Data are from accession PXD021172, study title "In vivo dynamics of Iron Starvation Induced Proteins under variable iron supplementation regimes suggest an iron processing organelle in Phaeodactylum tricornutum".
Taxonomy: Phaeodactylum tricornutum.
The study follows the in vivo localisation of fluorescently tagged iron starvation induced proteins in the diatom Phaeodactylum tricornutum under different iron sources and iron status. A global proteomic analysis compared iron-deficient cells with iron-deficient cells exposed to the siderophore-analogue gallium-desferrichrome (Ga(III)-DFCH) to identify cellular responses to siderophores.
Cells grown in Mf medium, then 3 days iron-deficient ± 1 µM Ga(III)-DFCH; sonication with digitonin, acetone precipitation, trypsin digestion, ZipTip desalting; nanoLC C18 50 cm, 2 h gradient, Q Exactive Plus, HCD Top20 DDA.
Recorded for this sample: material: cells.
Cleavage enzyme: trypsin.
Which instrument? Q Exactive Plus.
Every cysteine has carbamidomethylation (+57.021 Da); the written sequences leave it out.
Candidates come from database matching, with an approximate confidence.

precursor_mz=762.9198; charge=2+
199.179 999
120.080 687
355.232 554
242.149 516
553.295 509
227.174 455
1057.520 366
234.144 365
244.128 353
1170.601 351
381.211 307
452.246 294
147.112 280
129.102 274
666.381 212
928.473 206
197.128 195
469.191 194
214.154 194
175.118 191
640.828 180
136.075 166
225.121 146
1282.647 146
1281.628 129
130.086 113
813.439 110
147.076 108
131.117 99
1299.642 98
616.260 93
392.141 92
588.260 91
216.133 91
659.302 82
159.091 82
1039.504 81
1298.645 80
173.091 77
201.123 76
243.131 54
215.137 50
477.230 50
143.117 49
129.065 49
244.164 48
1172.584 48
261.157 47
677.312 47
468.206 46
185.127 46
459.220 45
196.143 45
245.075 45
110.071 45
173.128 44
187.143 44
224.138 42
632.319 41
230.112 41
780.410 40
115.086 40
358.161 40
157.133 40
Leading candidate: ILQLEDFITAFSK
Assignment confidence: high, 99%
Modified residues: none | Formula: C72H113N15O21 | Monoisotopic mass: 1523.8235 Da | Mass error: +1.0 ppm | Matched intensity: 77% | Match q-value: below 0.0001 | Protein match: Ion transport domain-containing protein (PHATRDRAFT_44535, B7FUF5) | Neutral mass: 1523.825 Da | Stretches of unproven order: none
What each peak is: [(147.112, "y(1)"), (234.144, "y(2)"), (381.211, "y(3)"), (452.246, "y(4)"), (553.295, "y(5)"), (666.381, "y(6)"), (813.439, "y(7)"), (928.473, "y(8)"), (1057.520, "y(9)"), (1170.601, "y(10)"), (1298.645, "y(11)"), (227.174, "b(2)"), (355.232, "b(3)"), (129.102, "y(1)-H2O"), (130.086, "y(1)-NH3"), (216.133, "y(2)-H2O"), (1039.504, "y(9)-H2O"), (1281.628, "y(11)-NH3"), (640.828, "y(11)-H2O²⁺"), (199.179, "a(2)"), (173.091, "internal TA"), (187.143, "internal IT-CO"), (197.128, "internal IT-H2O"), (214.154, "internal LQ-CO"), (215.137, "internal IT"), (225.121, "internal LE-H2O"), (242.149, "internal LQ"), (243.131, "internal LE"), (245.075, "internal ED"), (261.157, "internal FI"), (358.161, "internal LED"), (392.141, "internal EDF"), (477.230, "internal DFIT"), (120.080, "Imm-F"), (1299.642, "y(11) isotope")]